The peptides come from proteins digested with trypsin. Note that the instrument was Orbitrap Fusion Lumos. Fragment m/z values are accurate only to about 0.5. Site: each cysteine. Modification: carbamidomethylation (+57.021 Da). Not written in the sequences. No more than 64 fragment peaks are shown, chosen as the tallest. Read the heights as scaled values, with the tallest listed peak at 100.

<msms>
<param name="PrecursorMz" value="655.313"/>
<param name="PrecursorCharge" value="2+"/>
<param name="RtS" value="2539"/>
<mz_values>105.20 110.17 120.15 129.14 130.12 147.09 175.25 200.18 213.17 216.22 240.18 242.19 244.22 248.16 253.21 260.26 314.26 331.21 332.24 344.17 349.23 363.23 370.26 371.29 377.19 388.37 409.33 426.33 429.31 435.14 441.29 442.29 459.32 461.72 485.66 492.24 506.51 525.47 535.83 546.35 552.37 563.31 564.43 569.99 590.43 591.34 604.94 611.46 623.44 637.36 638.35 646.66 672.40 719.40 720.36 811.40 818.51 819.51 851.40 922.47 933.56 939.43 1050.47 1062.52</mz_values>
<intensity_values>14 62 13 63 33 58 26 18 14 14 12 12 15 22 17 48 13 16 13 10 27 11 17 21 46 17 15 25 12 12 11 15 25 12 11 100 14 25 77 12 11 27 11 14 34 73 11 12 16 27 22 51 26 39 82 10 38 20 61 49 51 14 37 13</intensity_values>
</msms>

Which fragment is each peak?
y1: 147.09
y2: 260.26
y3: 388.37
y4: 459.32
y5: 590.43
y6: 719.40
y7: 818.51
y8: 933.56
y9^2: 535.83
b2: 240.18
b3: 377.19
b4: 492.24
b5: 591.34
b6: 720.36
b7: 851.40
b8: 922.47
b9: 1050.47
y1-18: 129.14
y2-18: 242.19
y3-18: 370.26
y3-17: 371.29
y4-18: 441.29
y4-17: 442.29
a3: 349.23
a5: 563.31
precursor-18^2: 646.66
Imm-H: 110.17
y7 isotope: 819.51

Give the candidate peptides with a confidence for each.
(pyro)-QQHDVEMAQLK, almost certain, 99%